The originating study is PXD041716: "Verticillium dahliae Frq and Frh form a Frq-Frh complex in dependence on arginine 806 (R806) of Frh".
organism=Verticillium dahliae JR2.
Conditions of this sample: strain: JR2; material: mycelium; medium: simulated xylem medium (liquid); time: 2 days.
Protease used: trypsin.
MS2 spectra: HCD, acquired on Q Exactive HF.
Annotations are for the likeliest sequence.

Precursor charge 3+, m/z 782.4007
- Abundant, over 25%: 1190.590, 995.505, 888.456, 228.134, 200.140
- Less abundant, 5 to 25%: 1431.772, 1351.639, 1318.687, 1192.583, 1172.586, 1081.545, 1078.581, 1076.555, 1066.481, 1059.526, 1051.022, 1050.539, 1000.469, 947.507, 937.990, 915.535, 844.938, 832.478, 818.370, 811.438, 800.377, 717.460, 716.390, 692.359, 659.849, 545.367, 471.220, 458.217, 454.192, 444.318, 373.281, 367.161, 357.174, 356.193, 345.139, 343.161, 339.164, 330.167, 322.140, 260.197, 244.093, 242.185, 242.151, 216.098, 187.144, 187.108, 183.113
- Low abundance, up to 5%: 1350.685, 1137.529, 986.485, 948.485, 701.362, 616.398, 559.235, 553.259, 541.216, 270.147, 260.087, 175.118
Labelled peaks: 187.108: int. VS | 187.144: y3(2+) | 200.140: a2 | 216.098: int. SGA | 228.134: b2 | 242.151: int. LQ | 242.185: y2-18 | 244.093: int. QD | 260.197: y2 | 339.164: b3-17 | 343.161: int. QDV | 345.139: int. SGAE | 356.193: b3 | 357.174: int. LQD | 373.281: y3 | 444.318: y4 | 454.192: b4-17 | 471.220: b4 | 545.367: y5 | 553.259: b5-17 | 616.398: y6 | 659.849: y12(2+) | 716.390: y13(2+) | 832.478: y8 | 844.938: y16(2+) | 888.456: y17(2+) | 937.990: y18(2+) | 947.507: y9 | 995.505: y19(2+) | 1051.022: y20-17(2+) | 1059.526: y20(2+) | 1076.555: y10 | 1172.586: y11-18 | 1190.590: y11 | 1318.687: y12 | 1431.772: y13
Proposed peptides:
#1 NLQDVSGAEIKNEDDTATAILK (very strong)
Molecular formula: C98H165N27O39 | Calculated mass: 2344.1758 Da | Source protein: Cell division control protein 48 (BJF96_g9658, A0A2J8CQ02) | Residues: 12-33 | Cleavage: one end was not made by the enzyme | Order taken from the database: N1-L2, G7-E9, D15-T16, L21-K22